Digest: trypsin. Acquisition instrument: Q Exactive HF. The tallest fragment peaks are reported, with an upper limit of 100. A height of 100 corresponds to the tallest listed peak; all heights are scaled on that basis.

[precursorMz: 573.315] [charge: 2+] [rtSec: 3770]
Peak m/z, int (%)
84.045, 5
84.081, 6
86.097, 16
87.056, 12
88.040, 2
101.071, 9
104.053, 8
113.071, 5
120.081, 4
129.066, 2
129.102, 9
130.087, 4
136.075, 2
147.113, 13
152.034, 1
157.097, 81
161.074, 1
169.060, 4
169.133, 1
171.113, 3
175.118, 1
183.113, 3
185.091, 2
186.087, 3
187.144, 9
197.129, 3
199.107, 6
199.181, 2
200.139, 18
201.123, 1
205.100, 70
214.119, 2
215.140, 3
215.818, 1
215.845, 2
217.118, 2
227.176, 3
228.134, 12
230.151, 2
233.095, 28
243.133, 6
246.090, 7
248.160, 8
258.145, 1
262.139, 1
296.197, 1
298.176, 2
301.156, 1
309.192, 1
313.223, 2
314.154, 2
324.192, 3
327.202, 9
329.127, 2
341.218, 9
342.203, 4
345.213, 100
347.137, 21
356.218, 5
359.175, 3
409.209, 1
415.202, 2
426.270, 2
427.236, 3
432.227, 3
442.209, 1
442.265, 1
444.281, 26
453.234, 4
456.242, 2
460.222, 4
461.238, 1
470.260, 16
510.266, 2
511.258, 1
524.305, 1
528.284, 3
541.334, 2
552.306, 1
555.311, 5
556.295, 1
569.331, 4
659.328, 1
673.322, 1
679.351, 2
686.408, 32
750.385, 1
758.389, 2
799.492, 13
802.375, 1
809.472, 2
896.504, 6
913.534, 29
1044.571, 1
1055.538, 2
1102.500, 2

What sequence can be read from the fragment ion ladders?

Given a precursor m/z of 573.315 and a charge of 2+, the neutral mass equals 1144.615 Da.

y series, reading in from the C-terminus, initial value water plus a proton (19.018):
y1 147.113: +128.095 = K
y2 248.160: +101.047 = T
y3 345.213: +97.053 = P
y4 444.281: +99.068 = V
y6 686.408: +242.127 = possibly E + L/I, or K + N
y7 799.492: +113.084 = L/I
y8 913.534: +114.042 = N
y9 1044.571: +131.037 = M
From the final y ion to the whole peptide (MH+): 101.05 = T

Here is the b series, read from the N-terminus and starting from a proton (1.007):
b2 233.095: +232.088 = possibly M + T
b3 347.137: +114.042 = N
b4 460.222: +113.085 = L/I

Combined: TMNL<gap 242.127>VPTK. These steps give only the mass of each gap. L stands for leucine or isoleucine, which have the same mass.

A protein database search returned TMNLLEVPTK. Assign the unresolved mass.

The gap of 242.127 is LE, calculated 242.127.
The whole peptide comes to 1144.616 Da, against 1144.615 measured.

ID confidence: 0.99
What each peak is: 84.045 imm. E-H2O, 84.081 imm. K-NH3, 86.097 imm. L/I, 87.056 imm. N, 104.053 imm. M, 129.102 y1-H2O+, 130.087 y1-NH3+, 147.113 y1+, 169.133 int(VP-CO), 171.113 int(PT-CO), 197.129 int(VP), 199.107 int(PT), 199.181 int(LL-CO), 200.139 int(NL-CO), 205.100 a2+, 215.140 int(LE-CO), 227.176 int(LL), 228.134 int(NL), 230.151 y2-H2O+, 233.095 b2+, 243.133 int(LE), 246.090 int(MN), 248.160 y2+, 298.176 int(VPT), 324.192 int(LEV-H2O), 327.202 y3-H2O+, 329.127 b3-H2O+, 341.218 int(NLL), 342.203 int(LEV), 345.213 y3+, 347.137 b3+, 356.218 int(LLE), 359.175 int(MNL), 426.270 y4-H2O+, 432.227 a4+, 442.209 b4-H2O+, 444.281 y4+, 460.222 b4+, 470.260 int(NLLE), 555.311 y5-H2O+, 556.295 y5-NH3+, 686.408 y6+, 799.492 y7+, 896.504 y8-NH3+, 913.534 y8+, 1044.571 y9+